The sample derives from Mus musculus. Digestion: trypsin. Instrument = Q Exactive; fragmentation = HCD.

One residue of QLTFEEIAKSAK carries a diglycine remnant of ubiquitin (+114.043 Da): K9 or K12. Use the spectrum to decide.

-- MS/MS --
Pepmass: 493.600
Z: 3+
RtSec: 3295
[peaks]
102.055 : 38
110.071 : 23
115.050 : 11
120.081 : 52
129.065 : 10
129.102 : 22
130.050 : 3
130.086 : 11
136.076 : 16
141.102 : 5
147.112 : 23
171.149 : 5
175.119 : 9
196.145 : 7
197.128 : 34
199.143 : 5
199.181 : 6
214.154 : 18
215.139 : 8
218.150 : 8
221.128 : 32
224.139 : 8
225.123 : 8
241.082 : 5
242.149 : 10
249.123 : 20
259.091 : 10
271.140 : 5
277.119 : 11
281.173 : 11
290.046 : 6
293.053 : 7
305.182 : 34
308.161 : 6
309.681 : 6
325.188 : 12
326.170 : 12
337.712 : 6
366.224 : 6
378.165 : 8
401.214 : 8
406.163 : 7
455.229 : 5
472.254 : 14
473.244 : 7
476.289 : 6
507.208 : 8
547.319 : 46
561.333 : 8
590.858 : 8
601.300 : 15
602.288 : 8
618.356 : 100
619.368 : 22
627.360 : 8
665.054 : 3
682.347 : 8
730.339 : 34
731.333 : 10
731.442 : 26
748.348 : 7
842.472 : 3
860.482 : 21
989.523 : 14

The location is K9: QLTFEEIAK[GG]SAK. The ions y1 at 147.112, y2 at 218.150 and y3 at 305.182 fit K9 and not K12.

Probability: 0.99
Peak assignments:
147.11,y1
218.15,y2
305.18,y3
547.32,y4
618.36,y5
309.68,y5(2+)
731.44,y6
366.22,y6(2+)
860.48,y7
989.52,y8
242.15,b2
748.35,b6
129.10,y1-18
130.09,y1-17
842.47,y7-18
224.14,b2-18
225.12,b2-17
325.19,b3-18
326.17,b3-17
472.25,b4-18
601.30,b5-18
730.34,b6-18
214.15,a2
197.13,int LT-18
215.14,int LT
221.13,int TF-28
241.08,int EE-18
249.12,int TF
259.09,int EE
277.12,int FE
378.17,int TFE
401.21,int AK[GG]S
406.16,int FEE
507.21,int TFEE
102.06,immonium E
120.08,immonium F